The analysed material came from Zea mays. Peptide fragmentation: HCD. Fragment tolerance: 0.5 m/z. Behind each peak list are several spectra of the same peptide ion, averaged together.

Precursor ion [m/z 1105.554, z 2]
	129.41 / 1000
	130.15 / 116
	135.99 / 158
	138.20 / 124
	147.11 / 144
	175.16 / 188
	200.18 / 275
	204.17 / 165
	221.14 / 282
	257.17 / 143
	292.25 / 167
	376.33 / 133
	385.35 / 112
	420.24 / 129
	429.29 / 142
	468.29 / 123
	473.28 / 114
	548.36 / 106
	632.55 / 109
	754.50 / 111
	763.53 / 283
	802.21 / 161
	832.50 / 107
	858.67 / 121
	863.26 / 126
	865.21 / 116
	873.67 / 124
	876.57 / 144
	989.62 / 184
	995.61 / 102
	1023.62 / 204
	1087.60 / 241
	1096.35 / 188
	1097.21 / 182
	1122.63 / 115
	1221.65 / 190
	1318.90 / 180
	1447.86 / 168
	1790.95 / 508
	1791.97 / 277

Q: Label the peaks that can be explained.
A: 147.11 (y1); 376.33 (y3); 548.36 (y5); 876.57 (y8); 989.62 (y9); 1318.90 (y12); 1447.86 (y13); 1790.95 (y16); 995.61 (y18++); 221.14 (b2); 292.25 (b3); 420.24 (b4); 1221.65 (b11); 130.15 (y1-NH3); 257.17 (y2-H2O); 429.29 (y4-H2O); 1087.60 (y10-NH3); 204.17 (b2-NH3); 129.41 (y2-H2O++ or y1-H2O); 632.55 (b6 or y6-NH3); 763.53 (y7 or b7); 1791.97 (y16 13C)

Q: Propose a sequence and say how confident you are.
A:
  YGAKPDMETLDLLNTTATQK | 0.99

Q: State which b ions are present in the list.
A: b2, b3, b4 and b11.

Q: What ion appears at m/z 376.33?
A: m/z 376.33 is identified as y3, representing the last 3 residues (TQK), charge 1+.

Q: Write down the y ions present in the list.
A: y1, y3, y5, y8, y9, y12, y13, y16 and y18.